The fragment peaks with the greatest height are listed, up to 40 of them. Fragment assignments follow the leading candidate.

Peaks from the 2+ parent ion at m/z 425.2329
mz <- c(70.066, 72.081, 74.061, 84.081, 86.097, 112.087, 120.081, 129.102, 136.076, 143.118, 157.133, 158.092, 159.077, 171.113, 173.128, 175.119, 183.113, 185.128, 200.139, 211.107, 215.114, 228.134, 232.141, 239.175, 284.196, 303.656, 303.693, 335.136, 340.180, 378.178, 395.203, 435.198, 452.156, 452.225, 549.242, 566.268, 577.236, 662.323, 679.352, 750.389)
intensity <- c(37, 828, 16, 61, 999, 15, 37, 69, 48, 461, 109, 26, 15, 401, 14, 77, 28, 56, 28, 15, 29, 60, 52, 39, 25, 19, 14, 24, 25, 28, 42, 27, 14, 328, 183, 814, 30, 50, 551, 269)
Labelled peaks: 175.119 = y1, 232.141 = y2, 395.203 = y3, 452.225 = y4, 566.268 = y5, 679.352 = y6, 340.180 = y6^2, 750.389 = y7, 171.113 = b2, 284.196 = b3, 158.092 = y1-NH3, 215.114 = y2-NH3, 378.178 = y3-NH3, 435.198 = y4-NH3, 549.242 = y5-NH3, 662.323 = y6-NH3, 143.118 = a2, 157.133 = internal-AI-CO, 185.128 = internal-AI, 200.139 = internal-IN-CO, 228.134 = internal-IN, 335.136 = internal-NGY, 72.081 = V immonium, 86.097 = L/I immonium, 112.087 = R-NH3 immonium, 136.076 = Y immonium
Putative peptide: VAINGYGR
Probability correct: 99%
Close rivals: none
Mods: none | Molecular formula: C37H60N12O11 | Error: +0.9 ppm | Explained intensity: 93% | Cleavages seen: 7 of 7 | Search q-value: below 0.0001 | Order taken from the database: none

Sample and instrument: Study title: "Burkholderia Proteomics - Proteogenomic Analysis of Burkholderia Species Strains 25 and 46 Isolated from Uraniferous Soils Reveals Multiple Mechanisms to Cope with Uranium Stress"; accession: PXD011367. Species sampled: Burkholderia sp. H5.7(2011). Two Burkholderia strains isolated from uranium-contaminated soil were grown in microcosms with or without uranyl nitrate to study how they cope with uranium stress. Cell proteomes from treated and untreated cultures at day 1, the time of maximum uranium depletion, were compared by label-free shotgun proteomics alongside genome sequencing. Conditions of this sample: strain: SRS-46; genome: SAMN08567954; material: cells; treatment: uranyl nitrate; dose: 1000 µM uranium; time: 1 day; medium: 4 M medium with 0.04% yeast extract. The protease used was trypsin. MS/MS acquired on Q Exactive.